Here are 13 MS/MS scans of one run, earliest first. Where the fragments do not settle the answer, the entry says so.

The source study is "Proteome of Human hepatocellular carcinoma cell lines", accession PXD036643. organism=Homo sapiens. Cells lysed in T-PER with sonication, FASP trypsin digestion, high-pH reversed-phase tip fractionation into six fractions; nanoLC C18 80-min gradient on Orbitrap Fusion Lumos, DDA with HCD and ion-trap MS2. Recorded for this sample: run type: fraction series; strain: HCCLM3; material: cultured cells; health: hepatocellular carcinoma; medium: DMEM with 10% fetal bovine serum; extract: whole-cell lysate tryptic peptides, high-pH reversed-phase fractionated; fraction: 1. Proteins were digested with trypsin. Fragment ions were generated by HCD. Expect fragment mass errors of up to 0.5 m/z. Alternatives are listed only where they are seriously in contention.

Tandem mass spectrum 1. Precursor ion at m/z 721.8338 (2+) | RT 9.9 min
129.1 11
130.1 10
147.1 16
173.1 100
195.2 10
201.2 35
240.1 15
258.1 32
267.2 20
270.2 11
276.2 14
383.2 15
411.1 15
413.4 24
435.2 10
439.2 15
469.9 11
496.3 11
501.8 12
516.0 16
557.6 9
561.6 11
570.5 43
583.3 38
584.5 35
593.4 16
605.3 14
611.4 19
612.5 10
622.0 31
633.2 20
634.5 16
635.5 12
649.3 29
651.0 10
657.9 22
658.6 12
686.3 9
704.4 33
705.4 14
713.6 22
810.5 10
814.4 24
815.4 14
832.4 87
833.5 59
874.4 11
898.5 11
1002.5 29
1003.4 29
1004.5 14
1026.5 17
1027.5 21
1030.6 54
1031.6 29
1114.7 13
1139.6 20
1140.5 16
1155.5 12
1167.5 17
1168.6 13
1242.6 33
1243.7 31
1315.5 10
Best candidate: SLSEGHPTAQHEK with a sodium ion in place of a proton (+21.982 Da) (unlocalised) - 90%
Precursor neutral mass: 1441.653 Da
Assigned peaks:
| m/z | ion |
|---|---|
| 129.1 | y1-18 |
| 147.1 | y1 |
| 173.1 | a2 |
| 201.2 | b2 |
| 270.2 | b3-18 |
| 276.2 | y2 |
| 413.4 | y3 |
| 439.2 | b4 |
| 496.3 | b5 |
| 516.0 | b10^2+ |
| 622.0 | y11^2+ |
| 810.5 | y7 |
| 874.4 | a9 |
| 1002.5 | a10 |
| 1004.5 | y9 |
| 1030.6 | b10 |
| 1031.6 | b10 isotope |
| 1139.6 | a11 |
| 1155.5 | y10 |
| 1167.5 | b11 |
| 1168.6 | b11 isotope |
| 1242.6 | y11 |
| 1243.7 | y11 isotope |

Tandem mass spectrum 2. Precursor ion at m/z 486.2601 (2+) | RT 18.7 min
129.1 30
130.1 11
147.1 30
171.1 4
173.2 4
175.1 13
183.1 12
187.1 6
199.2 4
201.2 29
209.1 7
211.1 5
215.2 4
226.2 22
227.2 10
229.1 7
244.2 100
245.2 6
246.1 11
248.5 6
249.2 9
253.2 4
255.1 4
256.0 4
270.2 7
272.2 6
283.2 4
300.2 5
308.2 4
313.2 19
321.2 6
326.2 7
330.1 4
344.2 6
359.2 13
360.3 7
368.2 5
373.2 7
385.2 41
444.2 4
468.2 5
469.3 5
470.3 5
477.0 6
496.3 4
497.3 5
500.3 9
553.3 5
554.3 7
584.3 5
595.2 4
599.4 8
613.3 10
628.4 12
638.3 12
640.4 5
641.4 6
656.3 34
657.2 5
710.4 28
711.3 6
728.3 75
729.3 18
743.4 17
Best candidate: EVDIRDPK - 98%
Backbone bonds with an ion: 5 of 7
Precursor neutral mass: 970.506 Da
Assigned peaks:
| m/z | ion |
|---|---|
| 129.1 | y1-18 |
| 147.1 | y1 |
| 201.2 | a2 |
| 211.1 | b2-18 |
| 226.2 | y2-18 |
| 229.1 | b2 |
| 244.2 | y2 |
| 249.2 | y4-18^2+ |
| 326.2 | b3-18 |
| 344.2 | b3 |
| 359.2 | y3 |
| 497.3 | y4-18 |
| 595.2 | b5-18 |
| 613.3 | b5 |
| 628.4 | y5 |
| 710.4 | b6-18 |
| 728.3 | b6 |
| 729.3 | b6 isotope |
| 743.4 | y6 |

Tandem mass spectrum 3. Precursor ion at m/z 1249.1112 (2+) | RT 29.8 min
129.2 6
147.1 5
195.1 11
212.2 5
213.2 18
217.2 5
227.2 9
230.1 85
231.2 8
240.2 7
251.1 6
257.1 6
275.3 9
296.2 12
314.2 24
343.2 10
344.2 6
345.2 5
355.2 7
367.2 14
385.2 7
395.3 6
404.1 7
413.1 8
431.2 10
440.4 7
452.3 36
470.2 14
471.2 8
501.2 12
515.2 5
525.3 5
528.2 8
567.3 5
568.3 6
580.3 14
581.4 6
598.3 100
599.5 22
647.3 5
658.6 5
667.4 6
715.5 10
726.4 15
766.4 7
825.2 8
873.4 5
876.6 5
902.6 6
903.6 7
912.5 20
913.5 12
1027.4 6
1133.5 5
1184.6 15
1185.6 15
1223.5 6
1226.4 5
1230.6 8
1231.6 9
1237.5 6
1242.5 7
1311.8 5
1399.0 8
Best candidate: TQIPDTVN(+0.98)GGNSGNLDGEKPPEKK with an M+1 precursor - 80%; or TQIPDTVNGGN(+0.98)SGNLDGEKPPEKK with an M+1 precursor - 10%
Precursor neutral mass: 2496.208 Da (M+1 peak)
Assigned peaks, assuming the first:
| m/z | ion |
|---|---|
| 129.2 | y1-18 |
| 147.1 | y1 |
| 212.2 | b2-18 |
| 213.2 | b2-17 |
| 230.1 | b2 |
| 257.1 | y2-18 |
| 275.3 | y2 |
| 343.2 | b3 |
| 404.1 | y3 |
| 440.4 | b4 |
| 501.2 | y4 |
| 580.3 | y5-18 |
| 598.3 | y5 |
| 599.5 | y5 isotope |
| 726.4 | y6 |
| 912.5 | y8 |
| 913.5 | y8 isotope |
| 1027.4 | y9 |
| 1185.6 | b12 |
| 1242.5 | b13 |
| 1311.8 | y12 |

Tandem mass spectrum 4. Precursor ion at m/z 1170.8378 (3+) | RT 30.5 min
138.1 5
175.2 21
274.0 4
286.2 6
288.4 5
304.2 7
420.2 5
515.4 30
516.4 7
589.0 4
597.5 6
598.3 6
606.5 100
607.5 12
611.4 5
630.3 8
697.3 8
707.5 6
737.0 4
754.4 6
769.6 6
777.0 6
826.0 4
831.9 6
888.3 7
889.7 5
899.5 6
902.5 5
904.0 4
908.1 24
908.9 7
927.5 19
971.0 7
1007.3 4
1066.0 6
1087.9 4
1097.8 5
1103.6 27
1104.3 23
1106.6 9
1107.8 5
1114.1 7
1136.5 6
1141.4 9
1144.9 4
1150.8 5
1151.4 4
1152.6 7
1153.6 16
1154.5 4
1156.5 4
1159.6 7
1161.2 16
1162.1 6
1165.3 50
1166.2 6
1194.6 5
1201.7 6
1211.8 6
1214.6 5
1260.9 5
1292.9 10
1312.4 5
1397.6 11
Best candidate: SDTATGGESAGHATSSQEPSGC(+57.02)SDQRPAEDLNIR plus a sodium ion in place of a proton (+21.982 Da), site not determined - 40%
Precursor neutral mass: 3509.492 Da
Assigned peaks:
| m/z | ion |
|---|---|
| 175.2 | y1 |
| 286.2 | b3-18 |
| 288.4 | y2 |
| 304.2 | b3 |
| 515.4 | y4 |
| 516.4 | y4 isotope |
| 606.5 | y10^2+ |
| 630.3 | y5 |
| 707.5 | y12^2+ |
| 899.5 | b10 |
| 908.1 | y16^2+ |
| 927.5 | y8 |
| 1103.6 | y32^3+ |
| 1141.4 | b24-18^2+ |
| 1194.6 | y10-17 |
| 1211.8 | y10 |
| 1214.6 | b25^2+ |
| 1292.9 | b26^2+ |

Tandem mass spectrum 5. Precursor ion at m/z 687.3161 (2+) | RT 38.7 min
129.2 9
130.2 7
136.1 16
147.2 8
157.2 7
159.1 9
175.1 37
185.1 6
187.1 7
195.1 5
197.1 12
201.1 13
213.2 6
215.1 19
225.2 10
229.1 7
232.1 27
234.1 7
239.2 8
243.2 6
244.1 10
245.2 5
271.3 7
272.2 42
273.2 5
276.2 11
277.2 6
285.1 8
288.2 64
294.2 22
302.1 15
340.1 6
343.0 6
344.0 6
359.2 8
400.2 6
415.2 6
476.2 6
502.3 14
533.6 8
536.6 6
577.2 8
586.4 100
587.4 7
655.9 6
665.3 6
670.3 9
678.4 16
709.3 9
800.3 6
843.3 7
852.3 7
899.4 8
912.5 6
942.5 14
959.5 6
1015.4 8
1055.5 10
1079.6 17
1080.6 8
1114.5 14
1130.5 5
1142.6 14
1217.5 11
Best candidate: SDVLVEYQGEGR with a sodium ion in place of a proton (+21.982 Da); the site is not settled - 90%
Precursor neutral mass: 1372.618 Da
Assigned peaks:
| m/z | ion |
|---|---|
| 136.1 | immonium Y |
| 157.2 | y1-18 |
| 175.1 | y1 |
| 185.1 | b2-18 |
| 215.1 | y2-17 |
| 232.1 | y2 |
| 285.1 | b3-17 |
| 302.1 | b3 |
| 400.2 | y4-18 |
| 415.2 | b4 |
| 577.2 | y10-18^2+ |
| 586.4 | y10^2+ |
| 665.3 | b6 |
| 678.4 | precursor-18^2+ |
| 709.3 | y6 |
| 800.3 | a7 |
| 843.3 | y7-17 |
| 959.5 | y8 |
| 1055.5 | y9-17 |
| 1142.6 | b10 |

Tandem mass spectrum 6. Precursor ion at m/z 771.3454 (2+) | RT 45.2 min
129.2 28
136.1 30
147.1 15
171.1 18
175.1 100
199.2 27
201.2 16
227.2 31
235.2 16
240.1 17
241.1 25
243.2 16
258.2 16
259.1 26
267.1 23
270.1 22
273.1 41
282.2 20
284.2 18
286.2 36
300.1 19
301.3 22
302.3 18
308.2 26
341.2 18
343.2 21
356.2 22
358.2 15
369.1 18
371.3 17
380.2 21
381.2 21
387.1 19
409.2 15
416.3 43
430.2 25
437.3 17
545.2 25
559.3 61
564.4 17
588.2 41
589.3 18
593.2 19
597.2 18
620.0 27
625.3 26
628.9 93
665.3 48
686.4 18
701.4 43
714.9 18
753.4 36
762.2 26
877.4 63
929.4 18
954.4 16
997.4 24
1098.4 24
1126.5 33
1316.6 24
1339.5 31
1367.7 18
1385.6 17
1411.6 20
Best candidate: IGDELDSNMELQR with a sodium ion in place of a proton (+21.982 Da) (unlocalised) - 90%
Precursor neutral mass: 1540.676 Da
Assigned peaks:
| m/z | ion |
|---|---|
| 171.1 | b2 |
| 175.1 | y1 |
| 258.2 | a3 |
| 286.2 | b3 |
| 409.2 | a4 |
| 416.3 | y3 |
| 437.3 | b4 |
| 545.2 | y4 |
| 628.9 | y10^2+ |
| 665.3 | b6 |
| 686.4 | y11^2+ |
| 714.9 | y12^2+ |
| 762.2 | precursor-18^2+ |
| 877.4 | y7 |
| 997.4 | b9 |
| 1126.5 | b10 |
| 1367.7 | b12 |
| 1411.6 | y12-17 |

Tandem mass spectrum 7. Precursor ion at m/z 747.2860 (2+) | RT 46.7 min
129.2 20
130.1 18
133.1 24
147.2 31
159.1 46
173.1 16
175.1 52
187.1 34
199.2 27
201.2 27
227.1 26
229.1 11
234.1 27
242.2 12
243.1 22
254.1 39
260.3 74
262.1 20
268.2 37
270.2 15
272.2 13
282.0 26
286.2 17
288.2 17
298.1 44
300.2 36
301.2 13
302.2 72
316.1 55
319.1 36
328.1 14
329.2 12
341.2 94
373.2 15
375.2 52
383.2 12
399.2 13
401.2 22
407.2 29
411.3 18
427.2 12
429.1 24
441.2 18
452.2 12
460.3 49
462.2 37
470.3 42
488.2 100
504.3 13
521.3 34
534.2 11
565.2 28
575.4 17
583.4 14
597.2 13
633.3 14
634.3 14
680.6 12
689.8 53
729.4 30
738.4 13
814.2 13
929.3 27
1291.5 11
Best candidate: DLSMSEEDQMMR with a sodium ion in place of a proton (+21.982 Da) (unlocalised) - 90%
Precursor neutral mass: 1492.557 Da
Assigned peaks:
| m/z | ion |
|---|---|
| 175.1 | y1 |
| 201.2 | a2 |
| 229.1 | b2 |
| 288.2 | a3 or y2-18 |
| 298.1 | b3-18 |
| 316.1 | b3 |
| 429.1 | b4-18 |
| 534.2 | b5 |
| 565.2 | y4 |
| 633.3 | y10^2+ |
| 689.8 | y11^2+ |
| 738.4 | precursor-18^2+ |
| 814.2 | b7 |
| 929.3 | b8 |

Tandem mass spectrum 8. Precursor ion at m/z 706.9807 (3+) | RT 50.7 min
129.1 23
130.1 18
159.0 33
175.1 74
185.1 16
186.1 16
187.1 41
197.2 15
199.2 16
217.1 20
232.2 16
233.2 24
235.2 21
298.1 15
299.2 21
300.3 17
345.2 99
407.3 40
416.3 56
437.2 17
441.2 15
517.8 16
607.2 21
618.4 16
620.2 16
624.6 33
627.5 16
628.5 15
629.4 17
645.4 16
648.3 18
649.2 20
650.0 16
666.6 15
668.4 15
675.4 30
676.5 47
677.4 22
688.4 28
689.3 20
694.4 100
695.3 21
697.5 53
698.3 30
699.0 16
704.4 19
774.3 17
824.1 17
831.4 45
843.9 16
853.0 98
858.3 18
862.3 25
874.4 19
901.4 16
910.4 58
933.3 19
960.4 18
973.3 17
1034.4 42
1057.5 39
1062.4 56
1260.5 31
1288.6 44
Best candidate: DALDGPAAEAEPEHSFDGLR + a sodium ion in place of a proton (+21.982 Da) (site open) - 90%
Precursor neutral mass: 2117.920 Da
Assigned peaks:
| m/z | ion |
|---|---|
| 159.0 | a2 |
| 175.1 | y1 |
| 187.1 | b2 |
| 345.2 | y3 |
| 416.3 | y7^2+ |
| 517.8 | y14^3+ |
| 607.2 | y5 |
| 620.2 | y11-18^2+ |
| 629.4 | y11^2+ |
| 694.4 | y6 |
| 695.3 | y6 isotope |
| 704.4 | b14-18^2+ |
| 831.4 | y7 |
| 843.9 | y16-18^2+ |
| 853.0 | y16^2+ |
| 862.3 | b9 |
| 901.4 | y17-18^2+ |
| 910.4 | y17^2+ |
| 933.3 | b10 |
| 960.4 | y8 |
| 973.3 | b19^2+ |
| 1057.5 | y9 |
| 1062.4 | b11 |
| 1288.6 | b13 |

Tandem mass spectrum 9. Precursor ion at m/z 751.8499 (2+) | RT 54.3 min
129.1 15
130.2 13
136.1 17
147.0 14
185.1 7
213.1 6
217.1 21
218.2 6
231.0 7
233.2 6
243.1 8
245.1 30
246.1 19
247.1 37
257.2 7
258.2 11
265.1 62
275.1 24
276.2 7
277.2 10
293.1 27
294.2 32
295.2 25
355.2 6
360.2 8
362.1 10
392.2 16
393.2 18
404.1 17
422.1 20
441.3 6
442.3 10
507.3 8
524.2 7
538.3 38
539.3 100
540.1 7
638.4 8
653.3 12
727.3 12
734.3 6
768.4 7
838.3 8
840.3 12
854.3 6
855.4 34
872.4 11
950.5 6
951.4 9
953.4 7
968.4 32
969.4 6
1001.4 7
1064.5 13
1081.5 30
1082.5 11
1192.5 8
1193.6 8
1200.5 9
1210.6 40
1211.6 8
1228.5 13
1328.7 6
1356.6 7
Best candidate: EYELLSDELNQK with a sodium ion in place of a proton (+21.982 Da) (unlocalised) - 90%
Precursor neutral mass: 1501.685 Da
Assigned peaks:
| m/z | ion |
|---|---|
| 129.1 | y1-18 |
| 136.1 | immonium Y |
| 147.0 | y1 |
| 257.2 | y2-18 |
| 258.2 | y2-17 |
| 265.1 | a2 |
| 275.1 | b2-18 or y2 |
| 293.1 | b2 |
| 404.1 | b3-18 |
| 422.1 | b3 |
| 507.3 | a4 |
| 768.4 | y6 |
| 838.3 | y7-17 |
| 854.3 | b7-18 |
| 855.4 | y7 |
| 872.4 | b7 |
| 950.5 | y8-18 |
| 951.4 | y8-17 |
| 968.4 | y8 |
| 969.4 | y8 isotope |
| 1001.4 | b8 |
| 1064.5 | y9-17 |
| 1081.5 | y9 |
| 1082.5 | y9 isotope |
| 1192.5 | y10-18 |
| 1193.6 | y10-17 |
| 1200.5 | a10 |
| 1210.6 | y10 |
| 1211.6 | y10 isotope |
| 1228.5 | b10 |
| 1328.7 | a11 |

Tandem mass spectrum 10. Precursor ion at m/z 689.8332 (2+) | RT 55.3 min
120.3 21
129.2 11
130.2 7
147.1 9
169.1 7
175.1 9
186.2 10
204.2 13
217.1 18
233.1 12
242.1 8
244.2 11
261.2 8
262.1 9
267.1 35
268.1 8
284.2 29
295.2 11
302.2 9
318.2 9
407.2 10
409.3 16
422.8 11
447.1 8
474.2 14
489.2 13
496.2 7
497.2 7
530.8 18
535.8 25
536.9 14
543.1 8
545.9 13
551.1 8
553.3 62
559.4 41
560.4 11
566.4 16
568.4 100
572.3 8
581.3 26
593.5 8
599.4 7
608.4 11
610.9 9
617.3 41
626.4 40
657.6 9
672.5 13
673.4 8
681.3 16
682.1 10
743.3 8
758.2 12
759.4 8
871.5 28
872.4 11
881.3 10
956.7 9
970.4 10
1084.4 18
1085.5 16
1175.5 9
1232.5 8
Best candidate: FFNVLTTNTDGK with a sodium ion in place of a proton (+21.982 Da); the site is not settled - 90%
Precursor neutral mass: 1377.652 Da
Assigned peaks:
| m/z | ion |
|---|---|
| 129.2 | y1-18 |
| 147.1 | y1 |
| 186.2 | y2-18 |
| 204.2 | y2 |
| 267.1 | a2 |
| 295.2 | b2 |
| 409.3 | b3 |
| 543.1 | y10^2+ |
| 593.5 | a5 |
| 758.2 | y7 |
| 871.5 | y8 |
| 872.4 | y8 isotope |
| 970.4 | y9 |
| 1084.4 | y10 |
| 1175.5 | b10 |
| 1232.5 | b11 |

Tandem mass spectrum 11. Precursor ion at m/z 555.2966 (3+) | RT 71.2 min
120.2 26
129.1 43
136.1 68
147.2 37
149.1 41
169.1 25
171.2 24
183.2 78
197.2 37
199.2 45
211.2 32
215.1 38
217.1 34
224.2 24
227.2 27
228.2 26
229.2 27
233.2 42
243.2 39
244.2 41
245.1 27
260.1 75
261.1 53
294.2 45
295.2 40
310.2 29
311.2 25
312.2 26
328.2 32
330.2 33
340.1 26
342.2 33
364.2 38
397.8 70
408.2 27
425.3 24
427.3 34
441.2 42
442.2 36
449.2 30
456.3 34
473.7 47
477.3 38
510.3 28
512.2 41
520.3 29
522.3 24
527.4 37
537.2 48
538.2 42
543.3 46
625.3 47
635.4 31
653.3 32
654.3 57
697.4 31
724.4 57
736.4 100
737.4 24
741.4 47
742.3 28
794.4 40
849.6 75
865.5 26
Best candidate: DLIVMLKDTDMNKK - 75%
Precursor neutral mass: 1662.868 Da
Assigned peaks:
| m/z | ion |
|---|---|
| 147.2 | y1 |
| 229.2 | b2 |
| 342.2 | b3 |
| 441.2 | b4 |
| 520.3 | y4 |
| 635.4 | y5 |
| 736.4 | y6 |
| 737.4 | y6 isotope |

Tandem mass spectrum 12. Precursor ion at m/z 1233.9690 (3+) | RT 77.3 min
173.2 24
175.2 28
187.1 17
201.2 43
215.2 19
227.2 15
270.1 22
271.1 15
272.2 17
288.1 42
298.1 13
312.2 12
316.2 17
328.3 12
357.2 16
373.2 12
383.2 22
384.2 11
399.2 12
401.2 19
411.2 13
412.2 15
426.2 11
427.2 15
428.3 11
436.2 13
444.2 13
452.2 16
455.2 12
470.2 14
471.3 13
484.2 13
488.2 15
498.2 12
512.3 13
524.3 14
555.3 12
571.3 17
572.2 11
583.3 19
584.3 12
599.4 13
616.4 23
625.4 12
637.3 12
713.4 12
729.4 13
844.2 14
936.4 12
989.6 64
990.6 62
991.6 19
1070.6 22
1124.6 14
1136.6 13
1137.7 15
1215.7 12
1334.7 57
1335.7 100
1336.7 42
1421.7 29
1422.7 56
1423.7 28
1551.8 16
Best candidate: TLLEGPDPAELLLMGSYLGKPGPPQPAAAPEGQDLR with an M+1 precursor - 35%; or ATWTDAESKQPSQPLPDLADHLSAQATALARPRR with an M+1 precursor - 5%
Precursor neutral mass: 3698.885 Da (M+1 peak)
Assigned peaks, assuming the first:
| m/z | ion |
|---|---|
| 175.2 | y1 |
| 187.1 | a2 |
| 215.2 | b2 |
| 288.1 | y2 |
| 328.3 | b3 |
| 571.3 | y5-17 |
| 1124.6 | y11 |
| 1136.6 | b11 |
| 1334.7 | a13 |

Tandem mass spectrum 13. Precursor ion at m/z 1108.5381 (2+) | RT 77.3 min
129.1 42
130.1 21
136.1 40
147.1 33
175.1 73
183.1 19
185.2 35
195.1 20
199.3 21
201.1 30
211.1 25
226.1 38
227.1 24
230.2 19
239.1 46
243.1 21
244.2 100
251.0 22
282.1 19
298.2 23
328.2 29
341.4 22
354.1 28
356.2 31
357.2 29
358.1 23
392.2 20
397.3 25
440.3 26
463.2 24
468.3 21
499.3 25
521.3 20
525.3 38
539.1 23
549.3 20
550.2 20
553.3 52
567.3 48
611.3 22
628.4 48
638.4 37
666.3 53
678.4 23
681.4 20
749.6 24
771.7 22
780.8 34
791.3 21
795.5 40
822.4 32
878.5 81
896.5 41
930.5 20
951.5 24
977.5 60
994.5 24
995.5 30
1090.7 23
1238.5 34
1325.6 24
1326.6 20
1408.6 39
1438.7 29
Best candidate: HTDNVIQWLNAMDEIGLPK with a sodium ion in place of a proton (+21.982 Da); the site is not settled - 90%
Precursor neutral mass: 2215.062 Da
Assigned peaks:
| m/z | ion |
|---|---|
| 129.1 | y1-18 |
| 147.1 | y1 |
| 211.1 | a2 |
| 226.1 | y2-18 |
| 239.1 | b2 |
| 244.2 | y2 |
| 354.1 | b3 |
| 397.3 | y4-17 |
| 468.3 | b4 |
| 549.3 | b5-18 |
| 550.2 | b5-17 |
| 567.3 | b5 |
| 678.4 | y6 |
| 791.3 | b7-17 |
| 930.5 | b16^2+ |
| 977.5 | b8-17 |
| 994.5 | b8 |
| 995.5 | y9 |
| 1408.6 | y12 |